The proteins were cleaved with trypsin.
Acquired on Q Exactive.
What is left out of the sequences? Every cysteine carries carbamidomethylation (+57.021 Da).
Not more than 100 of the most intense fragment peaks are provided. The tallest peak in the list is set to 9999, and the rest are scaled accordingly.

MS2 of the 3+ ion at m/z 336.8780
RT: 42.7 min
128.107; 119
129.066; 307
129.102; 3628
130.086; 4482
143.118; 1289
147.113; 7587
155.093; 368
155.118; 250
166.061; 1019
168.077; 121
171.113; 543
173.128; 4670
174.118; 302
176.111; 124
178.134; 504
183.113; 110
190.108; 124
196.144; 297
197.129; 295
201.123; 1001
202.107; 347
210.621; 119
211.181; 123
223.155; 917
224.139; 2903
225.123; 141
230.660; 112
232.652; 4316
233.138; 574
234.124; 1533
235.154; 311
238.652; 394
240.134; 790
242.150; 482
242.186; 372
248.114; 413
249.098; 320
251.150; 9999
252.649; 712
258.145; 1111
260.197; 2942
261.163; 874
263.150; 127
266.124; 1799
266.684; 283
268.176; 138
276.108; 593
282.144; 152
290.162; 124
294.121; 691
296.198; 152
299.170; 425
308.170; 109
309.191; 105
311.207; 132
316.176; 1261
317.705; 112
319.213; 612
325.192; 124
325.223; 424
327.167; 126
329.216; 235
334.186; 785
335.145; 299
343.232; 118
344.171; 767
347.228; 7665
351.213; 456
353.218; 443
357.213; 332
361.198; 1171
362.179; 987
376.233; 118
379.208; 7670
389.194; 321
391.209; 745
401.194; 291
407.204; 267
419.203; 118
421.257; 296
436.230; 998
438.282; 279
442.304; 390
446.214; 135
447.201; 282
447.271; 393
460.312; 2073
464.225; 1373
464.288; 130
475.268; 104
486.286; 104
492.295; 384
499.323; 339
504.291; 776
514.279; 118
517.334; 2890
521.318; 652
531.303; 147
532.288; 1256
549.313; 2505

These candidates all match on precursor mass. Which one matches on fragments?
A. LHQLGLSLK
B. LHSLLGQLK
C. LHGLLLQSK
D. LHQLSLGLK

Chosen: A (LHQLGLSLK).

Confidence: confident
Labelled peaks:
129.102,y(1)-H2O
130.086,y(1)-NH3
143.118,int LG-CO
147.113,y(1)
171.113,int LG
173.128,int LS-CO
174.118,y(3)++
183.113,int LS-H2O
190.108,b(3)++
201.123,int LS
223.155,a(2)
230.660,y(4)++
233.138,b(2)-H2O
240.134,int GLS-H2O
242.150,int QL
242.186,y(2)-H2O
251.150,b(2)
258.145,int GLS
260.197,y(2)
266.124,int HQ
299.170,int QLG
329.216,y(3)-H2O
347.228,y(3)
351.213,a(3)
361.198,b(3)-H2O
362.179,b(3)-NH3
379.208,b(3)
436.230,int HQLG
442.304,y(4)-H2O
460.312,y(4)
475.268,b(4)-NH3
492.295,b(4)
499.323,y(5)-H2O
517.334,y(5)
521.318,a(5)
531.303,b(5)-H2O
532.288,b(5)-NH3
549.313,b(5)